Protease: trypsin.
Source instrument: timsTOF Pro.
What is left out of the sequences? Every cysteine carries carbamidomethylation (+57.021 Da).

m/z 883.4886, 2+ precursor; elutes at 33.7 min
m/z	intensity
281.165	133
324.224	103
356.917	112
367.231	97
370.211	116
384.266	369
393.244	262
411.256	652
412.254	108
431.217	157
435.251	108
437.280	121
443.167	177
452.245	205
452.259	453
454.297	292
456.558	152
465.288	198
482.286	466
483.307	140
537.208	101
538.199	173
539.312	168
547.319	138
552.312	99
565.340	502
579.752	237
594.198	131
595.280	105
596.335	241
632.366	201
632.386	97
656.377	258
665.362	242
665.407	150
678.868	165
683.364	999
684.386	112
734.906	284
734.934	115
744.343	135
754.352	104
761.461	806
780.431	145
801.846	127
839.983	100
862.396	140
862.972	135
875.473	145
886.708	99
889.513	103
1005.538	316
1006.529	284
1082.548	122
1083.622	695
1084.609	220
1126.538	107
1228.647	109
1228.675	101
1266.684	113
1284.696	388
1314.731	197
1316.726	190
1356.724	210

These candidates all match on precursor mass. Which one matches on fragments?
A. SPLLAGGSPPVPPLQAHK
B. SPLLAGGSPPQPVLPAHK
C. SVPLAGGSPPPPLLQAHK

B, that is, SPLLAGGSPPQPVLPAHK.

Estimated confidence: high, 99%
Ions assigned: 324.224 is internal PLL; 393.244 is b4-H2O; 411.256 is b4; 452.259 is y4; 454.297 is a5; 482.286 is b5; 539.312 is b6; 565.340 is y5; 596.335 is b7; 665.362 is b8-H2O; 683.364 is b8; 734.906 is y15++; 761.461 is y7; 780.431 is b9; 839.983 is y17++; 889.513 is y8; 1005.538 is b11; 1083.622 is y10; 1266.684 is y13-H2O; 1284.696 is y13; 1314.731 is b14